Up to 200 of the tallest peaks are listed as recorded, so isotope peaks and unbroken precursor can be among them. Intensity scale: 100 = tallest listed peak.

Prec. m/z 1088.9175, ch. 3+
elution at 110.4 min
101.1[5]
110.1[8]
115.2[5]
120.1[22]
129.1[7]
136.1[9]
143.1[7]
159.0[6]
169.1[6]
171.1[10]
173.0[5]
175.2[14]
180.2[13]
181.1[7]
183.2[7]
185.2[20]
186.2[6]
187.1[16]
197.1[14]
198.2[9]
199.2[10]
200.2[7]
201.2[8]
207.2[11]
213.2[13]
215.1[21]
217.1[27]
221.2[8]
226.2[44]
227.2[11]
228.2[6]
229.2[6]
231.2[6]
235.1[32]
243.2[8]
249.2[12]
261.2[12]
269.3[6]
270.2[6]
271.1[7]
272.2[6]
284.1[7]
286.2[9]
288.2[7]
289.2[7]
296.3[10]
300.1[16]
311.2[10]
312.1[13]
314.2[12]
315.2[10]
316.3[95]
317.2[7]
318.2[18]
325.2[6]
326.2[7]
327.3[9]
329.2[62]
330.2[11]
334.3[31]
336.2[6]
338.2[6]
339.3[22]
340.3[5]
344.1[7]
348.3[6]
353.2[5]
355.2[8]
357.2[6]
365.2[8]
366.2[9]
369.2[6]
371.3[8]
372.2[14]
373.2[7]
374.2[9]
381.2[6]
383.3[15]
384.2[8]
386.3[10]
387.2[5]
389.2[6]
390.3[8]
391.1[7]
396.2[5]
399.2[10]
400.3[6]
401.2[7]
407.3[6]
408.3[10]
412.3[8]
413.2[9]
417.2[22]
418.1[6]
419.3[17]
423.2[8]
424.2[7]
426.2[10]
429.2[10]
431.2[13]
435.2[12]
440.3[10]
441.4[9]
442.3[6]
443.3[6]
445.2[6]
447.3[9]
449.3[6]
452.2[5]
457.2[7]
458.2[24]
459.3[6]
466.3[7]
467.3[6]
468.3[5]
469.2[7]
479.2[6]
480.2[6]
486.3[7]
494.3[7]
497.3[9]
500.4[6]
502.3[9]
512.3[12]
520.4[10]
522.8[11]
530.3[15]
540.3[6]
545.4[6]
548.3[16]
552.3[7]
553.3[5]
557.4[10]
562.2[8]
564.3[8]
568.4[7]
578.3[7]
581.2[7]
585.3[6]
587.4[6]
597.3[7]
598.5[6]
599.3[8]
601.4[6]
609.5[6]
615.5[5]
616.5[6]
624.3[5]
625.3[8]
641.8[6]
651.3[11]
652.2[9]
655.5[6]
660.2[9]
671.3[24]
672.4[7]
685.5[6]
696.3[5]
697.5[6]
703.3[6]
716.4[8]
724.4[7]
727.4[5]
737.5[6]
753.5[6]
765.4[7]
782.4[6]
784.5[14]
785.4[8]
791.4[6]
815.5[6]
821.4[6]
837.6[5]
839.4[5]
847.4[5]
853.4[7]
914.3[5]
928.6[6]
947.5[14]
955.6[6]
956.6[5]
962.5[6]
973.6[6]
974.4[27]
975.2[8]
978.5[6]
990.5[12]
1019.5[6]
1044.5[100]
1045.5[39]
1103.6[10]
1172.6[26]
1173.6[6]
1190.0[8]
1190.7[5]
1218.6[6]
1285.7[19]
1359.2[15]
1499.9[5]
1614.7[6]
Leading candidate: FSVITPQISAAGVEHLDTILQPYINVEPGR 99%
Chemical formula: C148H234N38O45
Precursor error: +3.6 ppm
Intensity explained: 34%
Backbone bonds with an ion: 15 of 29
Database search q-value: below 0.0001
Order not fixed by the main ion series: F1-S2, P6-I8, S9-L16, T18-I19, L20-P22, P28-G29
Fragment matches:
1044.5,y9 or b10
316.3,b3-H2O
329.2,y3
235.1,b2
334.3,b3
217.1,b2-H2O
1172.6,y10 or b12
458.2,y4
671.3,y6
120.1,immonium F
215.1,y2-NH3
1285.7,y11
419.3,a4
548.3,b5
1359.2,y25 2+
530.3,b5-H2O
784.5,y7
947.5,y8
175.2,y1
312.1,y3-NH3
990.5,b19 2+
522.8,y9 2+ or b10 2+
557.4,y5
429.2,b4-H2O
447.3,b4
136.1,immonium Y
110.1,immonium H
1190.0,y22 2+
785.4,y7 M+1
672.4,y6 M+1
1614.7,y14
459.3,y4 M+1
1499.9,y13

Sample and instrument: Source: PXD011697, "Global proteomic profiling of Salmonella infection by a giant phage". Species: Salmonella phage SPN3US. The proteins underwent trypsin digestion. MS/MS acquired on Orbitrap Fusion Lumos. Expect fragment mass errors of up to 0.5 m/z.